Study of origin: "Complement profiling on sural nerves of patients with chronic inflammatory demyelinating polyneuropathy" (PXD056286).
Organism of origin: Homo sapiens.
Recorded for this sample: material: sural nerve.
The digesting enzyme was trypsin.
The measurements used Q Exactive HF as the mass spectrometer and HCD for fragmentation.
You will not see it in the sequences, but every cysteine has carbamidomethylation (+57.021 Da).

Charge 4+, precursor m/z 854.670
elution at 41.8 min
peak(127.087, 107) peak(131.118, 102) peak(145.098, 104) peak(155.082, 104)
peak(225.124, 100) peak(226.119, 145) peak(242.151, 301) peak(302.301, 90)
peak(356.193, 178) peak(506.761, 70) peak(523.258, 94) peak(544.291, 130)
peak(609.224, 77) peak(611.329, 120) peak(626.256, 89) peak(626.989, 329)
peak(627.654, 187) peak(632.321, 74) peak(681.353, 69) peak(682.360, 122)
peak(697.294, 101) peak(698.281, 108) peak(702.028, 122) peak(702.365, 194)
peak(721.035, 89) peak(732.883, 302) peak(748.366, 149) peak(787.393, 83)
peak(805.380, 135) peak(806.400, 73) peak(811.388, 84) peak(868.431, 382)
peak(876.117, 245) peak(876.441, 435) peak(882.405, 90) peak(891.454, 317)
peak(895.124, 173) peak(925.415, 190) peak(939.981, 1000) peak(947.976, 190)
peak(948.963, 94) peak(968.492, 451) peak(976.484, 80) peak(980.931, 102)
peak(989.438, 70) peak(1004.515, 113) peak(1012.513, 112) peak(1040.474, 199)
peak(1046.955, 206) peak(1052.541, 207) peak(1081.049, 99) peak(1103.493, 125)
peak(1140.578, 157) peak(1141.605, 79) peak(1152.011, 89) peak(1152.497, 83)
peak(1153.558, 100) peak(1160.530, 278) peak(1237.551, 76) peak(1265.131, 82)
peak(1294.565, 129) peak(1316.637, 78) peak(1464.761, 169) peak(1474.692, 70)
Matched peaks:
544.291  y(5)
681.353  y(6) +H
1040.474  y(9) +CQA
1153.558  y(10) +I
1316.637  y(11) +Y
1474.692  y(13) +GT
925.415  y(16)^2 +SCQ
989.438  y(17)^2 +Q
1046.955  y(18)^2 +D
1103.493  y(19)^2 +L
1160.530  y(20)^2 +N
980.931  y(17)-17^2
1152.011  y(20)-17^2
Putative peptide: SVQDGVLRIQNLDQSCQGTYICQAHGPWGK
Confidence in the match: 90%
Close rivals: none in contention
Chemical formula: C145H227N45O47S2; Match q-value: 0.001; Measured neutral mass: 3414.651 Da; Order not shown by the fragments: S1-Q10, S15-Q17, G18-T19, C22-A24, G26-K30